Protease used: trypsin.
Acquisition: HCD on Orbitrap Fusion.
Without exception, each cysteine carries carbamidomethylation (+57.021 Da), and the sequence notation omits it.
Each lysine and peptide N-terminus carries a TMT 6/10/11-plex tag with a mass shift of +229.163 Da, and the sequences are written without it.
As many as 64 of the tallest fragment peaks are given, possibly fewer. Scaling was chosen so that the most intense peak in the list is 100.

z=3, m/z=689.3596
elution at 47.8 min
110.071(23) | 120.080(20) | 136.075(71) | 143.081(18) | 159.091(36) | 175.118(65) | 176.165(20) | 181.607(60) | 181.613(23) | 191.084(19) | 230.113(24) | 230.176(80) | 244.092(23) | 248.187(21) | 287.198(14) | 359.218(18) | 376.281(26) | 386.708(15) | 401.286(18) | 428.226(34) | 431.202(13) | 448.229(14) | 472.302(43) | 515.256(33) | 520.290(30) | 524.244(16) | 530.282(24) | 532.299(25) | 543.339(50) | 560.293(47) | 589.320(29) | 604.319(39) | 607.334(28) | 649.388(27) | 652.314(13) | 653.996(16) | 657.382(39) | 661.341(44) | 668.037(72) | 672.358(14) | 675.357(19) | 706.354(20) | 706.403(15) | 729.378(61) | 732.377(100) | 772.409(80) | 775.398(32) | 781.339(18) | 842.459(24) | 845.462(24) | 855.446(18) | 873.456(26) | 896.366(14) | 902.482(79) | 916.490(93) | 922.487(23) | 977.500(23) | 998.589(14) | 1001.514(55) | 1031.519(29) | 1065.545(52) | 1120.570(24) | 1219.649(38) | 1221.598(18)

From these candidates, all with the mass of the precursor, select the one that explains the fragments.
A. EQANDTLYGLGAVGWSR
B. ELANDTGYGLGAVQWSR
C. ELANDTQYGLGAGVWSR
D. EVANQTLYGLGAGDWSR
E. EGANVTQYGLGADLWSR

C, namely ELANDTQYGLGAGVWSR. Per candidate, the matched b and y ions number 12 for A, 10 for B, 16 for C, 3 for D and 3 for E.

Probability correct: 99%
Ions assigned:
136.075 immonium Y
159.091 immonium W
175.118 y1
230.113 internal-TQ
359.218 b1
431.202 y3-NH3
448.229 y3
472.302 b2
530.282 y4-NH3
543.339 b3
604.319 y5
657.382 b4
675.357 y6
732.377 y7
772.409 b5
845.462 y8
855.446 b6-H2O
873.456 b6
902.482 y9
1001.514 b7
1065.545 y10
1221.598 b9